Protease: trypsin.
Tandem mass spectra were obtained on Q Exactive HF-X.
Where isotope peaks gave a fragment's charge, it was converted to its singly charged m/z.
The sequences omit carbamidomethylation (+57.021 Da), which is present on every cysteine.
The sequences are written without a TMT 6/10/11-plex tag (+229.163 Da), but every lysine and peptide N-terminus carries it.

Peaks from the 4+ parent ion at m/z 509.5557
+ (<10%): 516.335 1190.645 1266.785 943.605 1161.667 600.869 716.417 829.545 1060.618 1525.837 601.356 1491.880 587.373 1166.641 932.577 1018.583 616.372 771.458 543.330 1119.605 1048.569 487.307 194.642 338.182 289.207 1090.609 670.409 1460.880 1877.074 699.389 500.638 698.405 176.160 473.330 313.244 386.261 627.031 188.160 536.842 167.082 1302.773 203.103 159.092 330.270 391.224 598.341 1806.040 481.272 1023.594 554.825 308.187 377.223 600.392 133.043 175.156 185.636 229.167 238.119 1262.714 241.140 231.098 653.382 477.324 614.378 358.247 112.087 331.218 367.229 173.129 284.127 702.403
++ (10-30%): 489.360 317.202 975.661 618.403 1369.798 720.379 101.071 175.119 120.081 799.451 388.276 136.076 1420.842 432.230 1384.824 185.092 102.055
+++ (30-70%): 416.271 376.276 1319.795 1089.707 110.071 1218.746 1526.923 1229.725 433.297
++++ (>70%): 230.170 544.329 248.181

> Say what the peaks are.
{"y1": 376.276, "y2": 489.360, "y3": 618.403, "y4": 975.661, "y5": 1089.707, "y6": 1218.746, "y7": 1319.795, "y8": 1420.842, "y9": 1491.880, "b1": 317.202, "b2": 416.271, "b3": 544.329, "b5": 716.417, "y3-H2O": 600.392, "y5-NH3(2+)": 536.842, "y6-H2O(2+)": 600.869, "y7-NH3": 1302.773, "b4-NH3": 598.341, "b5-H2O": 698.405, "b5-NH3": 699.389, "b6-H2O": 799.451, "a1": 289.207, "a2": 388.276, "a3": 516.335, "internal TT-H2O": 185.092, "internal TT": 203.103, "internal TE": 231.098, "internal KE": 487.307, "internal TENK": 702.403, "immonium Q": 101.071, "immonium E": 102.055, "tag ion": 230.170}

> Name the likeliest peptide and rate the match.
SVQATTENKELK - near certain

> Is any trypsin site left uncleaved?
Count: 1. Location: after K9.

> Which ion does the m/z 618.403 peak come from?
The peak at m/z 618.403 is the ion y3, which here means the last 3 residues (ELK), charge 1+.

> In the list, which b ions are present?
b1, b2, b3 and b5.